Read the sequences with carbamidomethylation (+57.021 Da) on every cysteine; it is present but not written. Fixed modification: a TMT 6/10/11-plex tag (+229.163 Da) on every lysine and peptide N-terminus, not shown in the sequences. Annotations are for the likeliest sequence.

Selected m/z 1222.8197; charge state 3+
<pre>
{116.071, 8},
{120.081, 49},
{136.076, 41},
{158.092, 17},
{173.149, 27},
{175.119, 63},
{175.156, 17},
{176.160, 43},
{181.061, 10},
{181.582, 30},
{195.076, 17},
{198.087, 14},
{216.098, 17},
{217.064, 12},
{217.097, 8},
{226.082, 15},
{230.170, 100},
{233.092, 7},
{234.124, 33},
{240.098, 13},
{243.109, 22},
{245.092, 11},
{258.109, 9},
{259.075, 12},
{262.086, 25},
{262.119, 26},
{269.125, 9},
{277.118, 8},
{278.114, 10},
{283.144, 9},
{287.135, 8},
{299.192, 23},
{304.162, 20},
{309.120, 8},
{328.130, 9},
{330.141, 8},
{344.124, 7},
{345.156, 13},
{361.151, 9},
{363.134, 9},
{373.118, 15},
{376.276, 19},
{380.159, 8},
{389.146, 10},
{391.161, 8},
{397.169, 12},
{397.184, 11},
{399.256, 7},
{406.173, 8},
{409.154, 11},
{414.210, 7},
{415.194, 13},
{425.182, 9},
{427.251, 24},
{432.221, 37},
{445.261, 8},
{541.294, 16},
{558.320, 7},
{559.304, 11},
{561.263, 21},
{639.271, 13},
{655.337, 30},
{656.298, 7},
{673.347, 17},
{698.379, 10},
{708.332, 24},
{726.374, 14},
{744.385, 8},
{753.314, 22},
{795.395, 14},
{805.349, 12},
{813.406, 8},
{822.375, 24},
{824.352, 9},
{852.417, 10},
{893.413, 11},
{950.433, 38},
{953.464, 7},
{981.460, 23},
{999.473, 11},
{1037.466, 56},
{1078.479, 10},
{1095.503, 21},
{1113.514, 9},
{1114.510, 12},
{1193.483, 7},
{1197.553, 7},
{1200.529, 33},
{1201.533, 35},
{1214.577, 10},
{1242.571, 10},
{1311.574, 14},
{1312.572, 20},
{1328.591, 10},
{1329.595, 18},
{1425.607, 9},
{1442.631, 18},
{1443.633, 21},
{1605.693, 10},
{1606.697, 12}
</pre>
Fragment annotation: 230.170 (cleaved tag), 175.119 (y1), 1037.466 (y9), 120.081 (imm F), 136.076 (imm Y), 950.433 (y8), 432.221 (y3), 1201.533 (y10 isotope), 1200.529 (y10), 234.124 (int. NF-CO), 655.337 (b4-H3PO4), 262.119 (int. NF), 262.086 (int. M[Oxidation]N), 822.375 (y6), 708.332 (y5), 427.251 (b2-H3PO4), 753.314 (b4), 243.109 (int. QN), 1443.633 (y12 isotope), 561.263 (y4), 304.162 (y2), 1442.631 (y12), 158.092 (y1-NH3), 216.098 (int. ASG), 541.294 (b3-H3PO4), 726.374 (b5-H3PO4), 198.087 (int. ASG-H2O), 639.271 (b3), 415.194 (y3-NH3), 240.098 (int. EQ-H2O), 805.349 (y6-NH3), 1606.697 (y13 isotope), 397.169 (b1), 1114.510 (b9-H3PO4 isotope), 409.154 (int. M[Oxidation]NF), 893.413 (y7), 999.473 (b8-H3PO4), 1605.693 (y13), 278.114 (int. YN), 1328.591 (y11), 258.109 (int. EQ), 1113.514 (b9-H3PO4), 824.352 (b5), 1425.607 (y12-NH3), 425.182 (int. NFY), 287.135 (y2-NH3), 406.173 (int. YNQ), 813.406 (b6-H3PO4), 391.161 (int. ENF), 330.141 (int. NASG), 277.118 (int. FE), 1193.483 (b9-H2O), 414.210 (y3-H2O)
ID: S[Phospho]QNNASGENFS[Phospho]QM[Oxidation]NFYNQYSGANFEQER
Reliability: 95%
Other contenders: none close
Mods: phosphorylation on S1, phosphorylation on S11 and oxidation on M13
Molecular formula: C145[13C]4H215N42[15N]O60P2S
Theoretical neutral mass: 3665.4395 Da
Mass error: -0.6 ppm
Explained intensity: 64%
Bonds covered: 17 of 27
Protein match: Inner membrane complex protein 1c, putative (PF3D7_1003600, Q8IK01)
Location: 220-247
Observed mass: 3665.437 Da

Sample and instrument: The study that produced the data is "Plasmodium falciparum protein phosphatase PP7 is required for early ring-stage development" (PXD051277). Sample organism: Plasmodium falciparum 3D7. The sample: strain: 3D7 DiCre PP7-HA:loxP; material: schizonts (saponin-lysed parasite pellet); medium: RPMI 1640 with Albumax II in human erythrocytes; extract: SMOAC phosphopeptide enrichment, basic reversed-phase fractionation; tmt channels: vehicle (DMSO) vs rapamycin-induced PP7 disruption, 5 each; fraction: fraction 4. The proteins had been digested by trypsin. MS/MS on Orbitrap Eclipse, fragmentation by HCD.